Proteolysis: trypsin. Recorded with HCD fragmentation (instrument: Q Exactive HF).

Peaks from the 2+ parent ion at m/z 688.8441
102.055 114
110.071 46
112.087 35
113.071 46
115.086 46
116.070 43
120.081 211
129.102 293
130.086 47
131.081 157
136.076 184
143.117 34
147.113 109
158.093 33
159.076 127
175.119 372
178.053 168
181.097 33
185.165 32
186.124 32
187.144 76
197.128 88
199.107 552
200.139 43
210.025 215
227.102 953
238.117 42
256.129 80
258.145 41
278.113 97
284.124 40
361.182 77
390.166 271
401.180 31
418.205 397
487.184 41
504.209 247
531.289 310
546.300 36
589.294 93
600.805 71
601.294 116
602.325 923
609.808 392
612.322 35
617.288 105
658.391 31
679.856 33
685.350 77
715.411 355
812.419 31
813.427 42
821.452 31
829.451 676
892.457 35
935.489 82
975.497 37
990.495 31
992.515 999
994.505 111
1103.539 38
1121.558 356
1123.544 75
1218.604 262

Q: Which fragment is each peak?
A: 175.12 y1 +R, 361.18 y2 +E[Carbamidomethyl], 418.21 y3 +G, 531.29 y4 +L, 602.33 y5 +A, 715.41 y6 +I, 829.45 y7 +N, 992.52 y8 +Y, 1121.56 y9 +E, 1218.60 y10 +P, 609.81 y10^2+, 159.08 b2 +GT, 256.13 b3 +P, 158.09 y1-17, 401.18 y3-17, 812.42 y7-17, 975.50 y8-17, 1103.54 y9-18, 600.81 y10-18^2+, 601.29 y10-17^2+, 238.12 b3-18, 131.08 a2, 181.10 int. TP-18, 199.11 int. TP, 227.10 int. PE, 278.11 int. YN, 390.17 int. PEY, 504.21 int. PEYN, 617.29 int. PEYNI, 102.06 Imm-E, 112.09 Imm-R-17, 136.08 Imm-Y

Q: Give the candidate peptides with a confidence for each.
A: GTPEYNIALGE[Carbamidomethyl]R
Match confidence: 90%

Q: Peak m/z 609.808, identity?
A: The peak at m/z 609.808 is the ion y10^2+, which here means the last 10 residues (PEYNIALGER), charge 2+.